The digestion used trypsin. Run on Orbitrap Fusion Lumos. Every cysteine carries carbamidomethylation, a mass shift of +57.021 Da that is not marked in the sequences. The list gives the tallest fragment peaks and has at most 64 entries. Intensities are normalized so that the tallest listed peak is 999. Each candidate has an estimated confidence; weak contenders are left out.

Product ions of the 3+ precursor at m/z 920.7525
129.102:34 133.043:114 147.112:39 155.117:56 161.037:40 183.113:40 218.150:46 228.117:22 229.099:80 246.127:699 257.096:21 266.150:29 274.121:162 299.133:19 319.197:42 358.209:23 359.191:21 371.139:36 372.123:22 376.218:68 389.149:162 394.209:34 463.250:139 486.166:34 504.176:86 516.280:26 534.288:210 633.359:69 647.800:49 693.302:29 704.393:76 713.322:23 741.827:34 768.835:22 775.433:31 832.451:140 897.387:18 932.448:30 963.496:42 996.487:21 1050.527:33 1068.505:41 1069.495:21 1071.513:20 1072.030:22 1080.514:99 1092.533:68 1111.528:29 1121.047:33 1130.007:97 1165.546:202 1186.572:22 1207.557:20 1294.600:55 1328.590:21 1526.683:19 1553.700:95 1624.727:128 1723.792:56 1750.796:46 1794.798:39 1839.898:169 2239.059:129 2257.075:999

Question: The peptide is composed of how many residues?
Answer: Its length is 26 residues.

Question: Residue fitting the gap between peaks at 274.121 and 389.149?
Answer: That is a gap of 115.028, so it matches aspartate (D) (residue mass 115.027).

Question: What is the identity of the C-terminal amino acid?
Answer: K, lysine.

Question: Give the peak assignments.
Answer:
147.11: y(1)
218.15: y(2)
319.20: y(3)
376.22: y(4)
463.25: y(5)
534.29: y(6)
633.36: y(7)
704.39: y(8)
775.43: y(9)
832.45: y(10)
963.50: y(11)
1092.53: y(12)
1207.56: y(13)
1750.80: y(17)
932.45: y(18)++
1080.51: y(21)++
2257.08: y(22)
1186.57: y(23)++
274.12: b(2)
389.15: b(3)
504.18: b(4)
897.39: b(8)
1553.70: b(13)
129.10: y(1)-H2O
358.21: y(4)-H2O
359.19: y(4)-NH3
516.28: y(6)-H2O
1071.51: y(21)-H2O++
2239.06: y(22)-H2O
371.14: b(3)-H2O
486.17: b(4)-H2O
768.84: b(13)-NH3++
133.04: a(1)
246.13: a(2)
266.15: internal-PPA
394.21: internal-PPAQ

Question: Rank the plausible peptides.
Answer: CLDDPPAQIREEEDEMGAAVASGTAK
Confidence: near certain, 99%

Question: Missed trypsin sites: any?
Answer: Total missed: 1 (after R10).

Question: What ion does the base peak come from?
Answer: The peak at m/z 2257.075 comes from y(22), that is, the last 22 residues (PPAQIREEEDEMGAAVASGTAK), charge 1+.

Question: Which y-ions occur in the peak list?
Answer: y1, y2, y3, y4, y5, y6, y7, y8, y9, y10, y11, y12, y13, y17, y18, y21, y22 and y23.

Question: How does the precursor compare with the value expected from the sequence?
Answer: Using the theoretical m/z of 920.7532, one obtains an error of -0.8 ppm.